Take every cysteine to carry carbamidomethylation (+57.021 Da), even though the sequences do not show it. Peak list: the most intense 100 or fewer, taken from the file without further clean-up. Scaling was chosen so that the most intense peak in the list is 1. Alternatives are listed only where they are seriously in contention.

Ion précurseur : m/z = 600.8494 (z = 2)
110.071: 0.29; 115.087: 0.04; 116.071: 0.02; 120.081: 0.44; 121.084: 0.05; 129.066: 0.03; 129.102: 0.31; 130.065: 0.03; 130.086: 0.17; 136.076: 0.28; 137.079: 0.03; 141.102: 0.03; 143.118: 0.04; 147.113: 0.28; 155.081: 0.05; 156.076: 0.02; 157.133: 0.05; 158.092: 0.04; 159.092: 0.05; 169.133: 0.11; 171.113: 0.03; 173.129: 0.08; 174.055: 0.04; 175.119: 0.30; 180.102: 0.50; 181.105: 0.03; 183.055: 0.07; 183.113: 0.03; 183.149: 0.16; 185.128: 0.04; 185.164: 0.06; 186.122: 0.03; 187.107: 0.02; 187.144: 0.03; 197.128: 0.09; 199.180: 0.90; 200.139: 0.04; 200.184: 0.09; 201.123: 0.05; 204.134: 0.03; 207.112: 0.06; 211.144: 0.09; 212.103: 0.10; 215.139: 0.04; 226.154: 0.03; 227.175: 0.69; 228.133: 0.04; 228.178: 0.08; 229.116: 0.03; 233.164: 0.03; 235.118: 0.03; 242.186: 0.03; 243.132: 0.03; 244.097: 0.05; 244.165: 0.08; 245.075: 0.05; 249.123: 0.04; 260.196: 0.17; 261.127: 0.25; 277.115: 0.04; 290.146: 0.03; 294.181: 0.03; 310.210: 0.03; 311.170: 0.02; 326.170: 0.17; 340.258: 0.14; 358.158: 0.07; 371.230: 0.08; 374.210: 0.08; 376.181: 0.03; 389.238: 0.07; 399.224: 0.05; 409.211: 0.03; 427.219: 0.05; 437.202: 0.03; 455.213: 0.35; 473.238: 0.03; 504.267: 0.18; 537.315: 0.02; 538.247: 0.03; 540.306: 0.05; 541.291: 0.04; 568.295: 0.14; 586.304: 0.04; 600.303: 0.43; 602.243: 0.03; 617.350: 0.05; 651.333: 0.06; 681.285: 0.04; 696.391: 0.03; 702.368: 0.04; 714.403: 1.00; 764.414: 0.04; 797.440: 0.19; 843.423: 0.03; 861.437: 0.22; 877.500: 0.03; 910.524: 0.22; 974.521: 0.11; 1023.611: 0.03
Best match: ILLM[Oxidation]PIDELK (near certain)
PTMs: oxidation on M4
Observed mass: 1199.684 Da
Stretches of unproven order: none
Explained peaks: 147.113 -> y1; 260.196 -> y2; 389.238 -> y3; 504.267 -> y4; 617.350 -> y5; 714.403 -> y6; 861.437 -> y7; 974.521 -> y8; 227.175 -> b2; 340.258 -> b3; 129.102 -> y1-H2O; 130.086 -> y1-NH3; 242.186 -> y2-H2O; 371.230 -> y3-H2O; 696.391 -> y6-H2O; 797.440 -> y7-CH4SO; 843.423 -> y7-H2O; 910.524 -> y8-CH4SO; 1023.611 -> y9-CH4SO; 877.500 -> b8-CH4SO; 199.180 -> a2; 326.170 -> int(PID); 358.158 -> int(IDE); 374.210 -> int(LLM[Oxidation]); 455.213 -> int(PIDE); 568.295 -> int(PIDEL); 200.184 -> a2 isotope; 228.178 -> b2 isotope

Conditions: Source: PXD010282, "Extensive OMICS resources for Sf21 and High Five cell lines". Organisms in this study: Spodoptera frugiperda and Trichoplusia ni. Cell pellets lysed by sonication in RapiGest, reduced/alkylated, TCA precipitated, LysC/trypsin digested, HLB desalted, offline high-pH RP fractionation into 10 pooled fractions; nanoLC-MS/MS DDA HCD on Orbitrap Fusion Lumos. Conditions of this sample: strain: Sf21; material: cells; extract: tryptic peptides, high pH reversed-phase prefractionated; method: MaxQuant Andromeda peak list, HCD FTMS. enzyme=trypsin. Where isotope peaks gave a fragment's charge, it was converted to its singly charged m/z.